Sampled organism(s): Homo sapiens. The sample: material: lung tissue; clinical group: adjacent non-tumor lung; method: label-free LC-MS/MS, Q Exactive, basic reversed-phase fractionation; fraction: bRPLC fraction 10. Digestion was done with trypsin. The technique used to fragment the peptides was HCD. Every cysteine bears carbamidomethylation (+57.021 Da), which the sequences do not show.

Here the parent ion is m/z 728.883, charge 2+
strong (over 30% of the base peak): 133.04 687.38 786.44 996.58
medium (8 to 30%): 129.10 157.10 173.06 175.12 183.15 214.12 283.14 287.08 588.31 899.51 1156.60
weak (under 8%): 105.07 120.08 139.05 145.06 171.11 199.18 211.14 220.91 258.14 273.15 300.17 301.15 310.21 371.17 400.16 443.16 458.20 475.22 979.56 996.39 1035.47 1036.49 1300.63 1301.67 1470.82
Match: (carb)-LGSCPIVVLNGER
P(correct): 99%
Also possible: none close
Formula: C61H105N19O20S; Calculated monoisotopic mass: 1455.7504 Da; Cleavages seen: 9 of 12; Species: Homo sapiens; Measured neutral mass: 1455.751 Da; Residues whose order the peaks leave open: P5-I6, N10-E12
Annotation: 129.10 a1 | 133.04 imm. C(cam) | 145.06 internal-GS | 157.10 b1 | 175.12 y1 | 183.15 internal-PI-CO | 211.14 internal-PI | 214.12 b2 | 273.15 a3 | 283.14 b3-H2O | 301.15 b3 | 310.21 internal-PIV | 371.17 internal-CPI | 443.16 b4-H2O | 458.20 y4-NH3 | 475.22 y4 | 588.31 y5 | 687.38 y6 | 786.44 y7 | 979.56 y9-NH3 | 996.58 y9 | 1156.60 y10